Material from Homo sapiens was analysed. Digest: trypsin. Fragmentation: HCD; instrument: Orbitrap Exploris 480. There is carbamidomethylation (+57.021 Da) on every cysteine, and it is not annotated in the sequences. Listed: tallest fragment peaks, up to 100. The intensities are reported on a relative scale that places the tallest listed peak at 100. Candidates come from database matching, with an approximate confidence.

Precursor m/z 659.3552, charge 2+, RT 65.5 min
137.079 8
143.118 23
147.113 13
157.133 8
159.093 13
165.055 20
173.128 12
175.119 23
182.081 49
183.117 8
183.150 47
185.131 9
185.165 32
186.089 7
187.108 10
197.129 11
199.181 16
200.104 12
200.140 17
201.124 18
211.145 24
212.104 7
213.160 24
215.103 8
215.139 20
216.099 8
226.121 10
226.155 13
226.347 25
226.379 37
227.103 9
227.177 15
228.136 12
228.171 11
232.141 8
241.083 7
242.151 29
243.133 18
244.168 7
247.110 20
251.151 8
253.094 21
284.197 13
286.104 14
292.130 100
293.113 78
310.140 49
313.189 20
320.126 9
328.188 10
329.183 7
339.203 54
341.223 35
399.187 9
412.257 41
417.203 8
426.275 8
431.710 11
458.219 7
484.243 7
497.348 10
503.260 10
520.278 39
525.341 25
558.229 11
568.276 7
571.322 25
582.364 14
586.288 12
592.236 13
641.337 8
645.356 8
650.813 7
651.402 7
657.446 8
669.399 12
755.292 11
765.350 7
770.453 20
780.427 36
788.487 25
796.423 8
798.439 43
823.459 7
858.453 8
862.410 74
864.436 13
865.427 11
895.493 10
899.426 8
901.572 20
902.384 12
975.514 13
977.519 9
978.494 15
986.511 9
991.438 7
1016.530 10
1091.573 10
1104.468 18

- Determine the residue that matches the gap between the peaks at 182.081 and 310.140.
  Taking the difference yields 128.059, in agreement with glutamine (Q), residue mass 128.059.

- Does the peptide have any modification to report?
  No reportable modification.

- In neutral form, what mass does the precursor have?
  1316.696 Da; that is (m/z − 1.00728) times 2.

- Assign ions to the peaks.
  182.08 → y1 +Y
310.14 → y2 +Q
520.28 → y4 +PI
213.16 → b2 +VL
341.22 → b3 +Q
412.26 → b4 +A
525.34 → b5 +L
582.36 → b6 +G
669.40 → b7 +S
798.44 → b8 +E
895.49 → b9 +P
292.13 → y2-18
293.11 → y2-17
780.43 → b8-18
185.17 → a2
497.35 → a5
242.15 → int(ALG)
313.19 → int(LQA)
329.18 → int(ALGS)
339.20 → int(PIQ)
426.28 → int(LQAL)

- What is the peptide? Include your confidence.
  VLQALGSEPIQY - confident, 99%

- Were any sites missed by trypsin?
  None.

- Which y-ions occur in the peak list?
  y1, y2 and y4.